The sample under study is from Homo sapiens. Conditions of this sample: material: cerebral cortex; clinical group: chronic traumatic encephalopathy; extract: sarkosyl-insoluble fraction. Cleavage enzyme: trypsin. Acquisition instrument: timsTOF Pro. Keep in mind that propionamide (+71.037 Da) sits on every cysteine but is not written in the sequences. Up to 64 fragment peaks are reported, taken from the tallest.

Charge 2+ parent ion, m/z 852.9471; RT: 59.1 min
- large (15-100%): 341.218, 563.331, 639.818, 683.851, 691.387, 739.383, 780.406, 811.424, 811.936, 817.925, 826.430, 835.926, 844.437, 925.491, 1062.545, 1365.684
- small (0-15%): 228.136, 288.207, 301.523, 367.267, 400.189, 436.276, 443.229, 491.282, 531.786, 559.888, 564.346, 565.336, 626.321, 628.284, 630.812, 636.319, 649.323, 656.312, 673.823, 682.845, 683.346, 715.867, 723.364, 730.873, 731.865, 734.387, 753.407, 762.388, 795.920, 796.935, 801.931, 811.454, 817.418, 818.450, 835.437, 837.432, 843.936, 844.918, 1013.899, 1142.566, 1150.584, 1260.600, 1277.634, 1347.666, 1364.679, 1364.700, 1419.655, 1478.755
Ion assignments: b2 = 228.136, y2 = 288.207, b3 = 341.218, y8(2+) = 531.786, y4 = 563.331, b6-NH3 = 626.321, y10-NH3(2+) = 630.812, y11-H2O(2+) = 673.823, y11(2+) = 682.845, y11(2+)+i = 683.346, y11(2+)+2i = 683.851, y5 = 691.387, y12-NH3(2+) = 730.873, y12(2+) = 739.383, b7-H2O = 762.388, b7 = 780.406, y13(2+) = 795.920, y6-NH3 = 837.432, precursor-H2O(2+) = 843.936, precursor-NH3(2+) = 844.437, y7 = 925.491, y8 = 1062.545, b10 = 1142.566, y10-NH3 = 1260.600, y10 = 1277.634, y11-NH3 = 1347.666, y11 = 1364.679
Rank 1: NLLSQSHAYQQFLR - 99%
Modifications: none | Molecular formula: C76H117N23O22 | Bond coverage: 9 of 13 | Protein match: Spectrin beta chain, non-erythrocytic 1 (SPTBN1, Q01082) | Protein's organism: Homo sapiens | Precursor neutral mass: 1703.880 Da | Order taken from the database: Q5-S6, A8-Y9, Q11-F12, L13-R14